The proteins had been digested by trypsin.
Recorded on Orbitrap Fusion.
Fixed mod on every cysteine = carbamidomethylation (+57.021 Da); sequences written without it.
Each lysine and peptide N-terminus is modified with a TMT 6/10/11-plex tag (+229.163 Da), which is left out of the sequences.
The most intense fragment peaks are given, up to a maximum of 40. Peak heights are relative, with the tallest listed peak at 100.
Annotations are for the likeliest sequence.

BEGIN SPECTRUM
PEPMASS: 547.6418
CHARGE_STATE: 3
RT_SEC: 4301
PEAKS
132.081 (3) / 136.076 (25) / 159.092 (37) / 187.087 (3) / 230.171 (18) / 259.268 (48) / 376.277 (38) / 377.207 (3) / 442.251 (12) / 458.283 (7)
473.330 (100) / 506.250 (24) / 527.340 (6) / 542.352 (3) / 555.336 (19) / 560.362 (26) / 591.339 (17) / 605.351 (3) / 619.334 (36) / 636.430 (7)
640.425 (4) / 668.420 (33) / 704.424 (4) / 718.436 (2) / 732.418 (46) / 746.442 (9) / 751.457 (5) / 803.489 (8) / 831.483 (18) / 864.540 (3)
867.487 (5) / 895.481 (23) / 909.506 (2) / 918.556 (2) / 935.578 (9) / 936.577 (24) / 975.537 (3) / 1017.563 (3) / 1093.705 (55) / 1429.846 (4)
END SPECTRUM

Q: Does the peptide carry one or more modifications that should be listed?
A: Yes: oxidation on M1.

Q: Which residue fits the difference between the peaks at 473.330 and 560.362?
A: The residue mass of serine (S) is 87.032, which matches the gap of 87.032.

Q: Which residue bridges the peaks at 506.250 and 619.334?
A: The step is 113.084; leucine or isoleucine (L/I) has residue mass 113.084 and matches it.

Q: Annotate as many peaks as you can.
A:
ion	m/z
y1 +K	376.28
y2 +P	473.33
y3 +S	560.36
y4 +W	746.44
y5 +Y	909.51
b1 +M(+15.99)	377.21
b2 +E	506.25
b3 +I	619.33
b4 +L	732.42
b5 +Y	895.48
y3-H2O	542.35
b2-CH4SO	442.25
b3-CH4SO	555.34
b4-CH4SO	668.42
b5-CH4SO	831.48
b6-CH4SO	1017.56
a3	591.34
a4	704.42
a5	867.49
imm(Y)	136.08
imm(W)	159.09
whole tag	230.17

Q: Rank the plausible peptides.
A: M(+15.99)EILYWSPK (0.99)

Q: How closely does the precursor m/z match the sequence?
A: The mass error is -0.8 ppm, as the calculated m/z is 547.6423.

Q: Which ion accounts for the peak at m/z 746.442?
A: What appears at m/z 746.442 is y4, namely the last 4 residues (WSPK), charge 1+.

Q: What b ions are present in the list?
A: b1, b2, b3, b4 and b5.

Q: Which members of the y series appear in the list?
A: y1, y2, y3, y4 and y5.